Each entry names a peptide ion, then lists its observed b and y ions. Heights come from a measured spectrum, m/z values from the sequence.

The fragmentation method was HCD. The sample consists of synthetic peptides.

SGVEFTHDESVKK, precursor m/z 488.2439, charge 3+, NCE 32
145.061	340	b2
147.113	920	y1
244.129	170	b3
275.208	287	y2
373.172	132	b4
421.722	327	y7^2
472.246	274	y8^2
545.780	596	y9^2
590.351	191	y5
610.301	999	y10^2
659.836	406	y11^2
688.346	330	y12^2
705.378	200	y6
842.437	375	y7
943.484	233	y8
1090.553	166	y9

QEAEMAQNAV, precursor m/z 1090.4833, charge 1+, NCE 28
258.108	454	b2
329.146	317	b3
431.225	495	y4
458.188	999	b4
589.229	431	b5
633.302	356	y6
660.266	962	b6
788.324	545	b7
902.367	504	b8
973.404	423	b9

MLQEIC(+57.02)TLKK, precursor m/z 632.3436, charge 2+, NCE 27
147.113	214	y1
245.132	426	b2
275.208	166	y2
373.190	210	b3
388.292	38	y3
489.340	98	y4
510.281	809	y8^2
566.823	530	y9^2
615.317	106	b5
649.370	357	y5
762.454	406	y6
775.348	31	b6
876.395	34	b7
891.497	818	y7
989.479	41	b8
1019.555	999	y8
1132.639	171	y9

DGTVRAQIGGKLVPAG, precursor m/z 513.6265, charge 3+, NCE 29
147.076	40	y2
173.056	147	b2
244.129	999	y3
274.103	140	b3
343.198	71	y4
364.688	127	b7^2
421.230	40	b8^2
449.741	19	b9^2
529.273	65	b5
542.299	30	b11^2
583.854	202	y12^2
598.841	214	b12^2
600.310	90	b6
633.388	482	y13^2
641.398	114	y7
648.375	597	b13^2
683.912	225	y14^2
698.420	435	y8
712.423	52	y15^2
728.369	494	b7
732.420	84	b15^2
811.504	67	y9
841.453	109	b8
898.474	27	b9
955.496	34	b10

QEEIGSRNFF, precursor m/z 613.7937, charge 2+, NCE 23
166.086	201	y1
258.108	182	b2
313.155	53	y2
387.151	167	b3
420.722	79	y7^2
427.198	15	y3
457.720	27	b8^2
485.243	30	y8^2
500.235	96	b4
531.254	199	b9^2
583.299	75	y4
670.331	132	y5
727.352	999	y6
800.390	21	b7
840.436	281	y7
914.433	25	b8
969.479	324	y8
1061.501	49	b9
1098.521	40	y9

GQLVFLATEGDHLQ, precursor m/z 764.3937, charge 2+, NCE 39
147.076	20	y1
186.087	999	b2
260.160	36	y2
299.171	438	b3
397.219	147	y3
398.240	32	b4
545.308	7	b5
569.268	97	y5
658.392	3	b6
698.310	39	y6
799.358	66	y7
870.395	82	y8
983.479	49	y9
1130.548	63	y10
1229.616	14	y11

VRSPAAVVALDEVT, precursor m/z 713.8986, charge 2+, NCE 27
120.066	65	y1
219.134	242	y2
256.177	32	b2
341.206	106	b7^2
343.209	33	b3
348.177	31	y3
390.740	547	b8^2
426.259	999	b9^2
463.203	25	y4
482.801	391	b10^2
511.299	50	b5
540.314	473	b11^2
576.288	27	y5
582.336	146	b6
604.835	458	b12^2
647.325	32	y6
654.370	73	b13^2
681.404	513	b7
746.393	22	y7
780.473	540	b8
845.461	2	y8
851.510	434	b9
964.594	257	b10
1079.621	172	b11
1208.663	445	b12
1307.732	17	b13

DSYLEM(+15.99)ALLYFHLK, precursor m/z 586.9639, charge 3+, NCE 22
147.113	15	y1
203.066	200	b2
260.197	15	y2
354.197	21	y5^2
366.130	95	b3
397.256	16	y3
410.739	45	y6^2
467.281	22	y7^2
479.214	31	b4
502.800	15	y8^2
544.324	64	y4
576.318	93	y9^2
608.256	4	b5
640.839	474	y10^2
697.381	930	y11^2
707.388	147	y5
755.292	11	b6
778.913	999	y12^2
820.472	144	y6
822.429	45	y13^2
826.329	57	b7
933.556	32	y7
939.413	25	b8
1004.593	25	y8
1052.497	6	b9
1151.628	13	y9

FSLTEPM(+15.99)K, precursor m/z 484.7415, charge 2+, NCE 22
147.113	176	y1
235.108	728	b2
367.691	181	y6^2
391.201	343	y3
449.239	147	b4
520.244	196	y4
621.291	710	y5
734.375	999	y6
821.407	562	y7